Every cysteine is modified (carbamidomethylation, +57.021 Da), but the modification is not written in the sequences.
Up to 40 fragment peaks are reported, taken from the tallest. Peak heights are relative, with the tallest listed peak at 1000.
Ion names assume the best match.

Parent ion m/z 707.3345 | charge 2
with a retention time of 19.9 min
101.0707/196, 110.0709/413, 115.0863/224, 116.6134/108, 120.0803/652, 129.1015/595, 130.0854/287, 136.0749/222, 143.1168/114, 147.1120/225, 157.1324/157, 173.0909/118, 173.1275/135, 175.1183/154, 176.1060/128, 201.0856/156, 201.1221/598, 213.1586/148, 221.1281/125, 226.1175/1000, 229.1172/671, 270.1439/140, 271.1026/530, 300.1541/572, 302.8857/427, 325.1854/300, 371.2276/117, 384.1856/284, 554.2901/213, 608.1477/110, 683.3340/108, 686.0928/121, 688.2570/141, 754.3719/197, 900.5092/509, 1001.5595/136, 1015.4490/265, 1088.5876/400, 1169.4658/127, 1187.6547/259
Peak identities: imm(H) = 110.07; a(2) = 201.12; b(2) = 229.12; y(2) = 271.10; b(3) = 300.15; y(3) = 384.19; y(5) = 554.29; y(6) = 683.33; y(7) = 754.37; y(9) = 1015.45
Assignment: VEAVNM[Oxidation]AEGIIHD
Confidence: 0.99
Alternatives: n/a
PTMs: oxidation on M6 | Chemical formula: C59H96N16O22S | Monoisotopic mass: 1412.6606 Da | Error: -4.3 ppm | Bonds covered: 8 of 12 | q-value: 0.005 | Organism: Mus musculus | Precursor neutral mass: 1412.654 Da | Specificity: one end was not made by the enzyme | Stretches of unproven order: V1-E2, N5-M6, G9-I10, H12-D13

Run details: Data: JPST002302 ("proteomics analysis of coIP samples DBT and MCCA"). The sample comes from Mus musculus. Recorded for this sample: genotype: wild type; treatment: anti-DBT antibody pull-down. Protease: trypsin. Spectra were acquired by HCD fragmentation; the instrument was Q Exactive.